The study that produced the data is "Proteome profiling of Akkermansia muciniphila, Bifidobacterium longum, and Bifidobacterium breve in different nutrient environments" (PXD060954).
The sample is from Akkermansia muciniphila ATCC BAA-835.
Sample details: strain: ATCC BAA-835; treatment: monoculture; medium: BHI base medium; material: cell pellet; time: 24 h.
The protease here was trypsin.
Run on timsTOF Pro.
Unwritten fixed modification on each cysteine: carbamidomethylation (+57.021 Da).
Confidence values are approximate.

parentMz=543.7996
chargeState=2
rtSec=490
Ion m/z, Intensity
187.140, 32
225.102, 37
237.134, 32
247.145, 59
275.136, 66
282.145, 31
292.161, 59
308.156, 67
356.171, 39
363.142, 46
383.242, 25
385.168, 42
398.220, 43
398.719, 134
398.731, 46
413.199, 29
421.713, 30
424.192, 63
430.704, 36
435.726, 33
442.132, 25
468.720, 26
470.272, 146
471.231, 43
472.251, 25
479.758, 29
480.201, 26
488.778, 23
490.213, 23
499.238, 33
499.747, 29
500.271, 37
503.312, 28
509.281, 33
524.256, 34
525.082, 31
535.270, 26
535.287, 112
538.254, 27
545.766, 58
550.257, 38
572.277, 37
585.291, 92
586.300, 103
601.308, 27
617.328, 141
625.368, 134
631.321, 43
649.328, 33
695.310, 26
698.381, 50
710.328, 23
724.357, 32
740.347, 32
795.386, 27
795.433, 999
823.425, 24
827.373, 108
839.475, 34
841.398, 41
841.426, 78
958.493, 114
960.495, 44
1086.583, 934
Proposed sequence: KYPIN[Deamidated]SHVK
Assignment confidence: 0.99
PTMs: deamidation on N5
Molecular formula: C50H79N13O14
Theoretical neutral mass: 1085.5869 Da
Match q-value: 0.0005
Taxon: Akkermansia muciniphila
Residues the ladder does not order: V8-K9
Labelled peaks:
- 383.242: y3
- 470.272: y4
- 585.291: y5
- 698.381: y6
- 795.433: y7
- 398.220: y7++
- 958.493: y8
- 479.758: y8++
- 292.161: b2
- 617.328: b5
- 841.426: b7
- 471.231: y8-NH3++
- 275.136: b2-NH3
- 535.287: precursor-NH3++
- 1086.583: precursor
- 237.134: HV internal
- 413.199: PIN[Deamidated]S internal
- 550.257: PIN[Deamidated]SH internal
- 649.328: PIN[Deamidated]SHV internal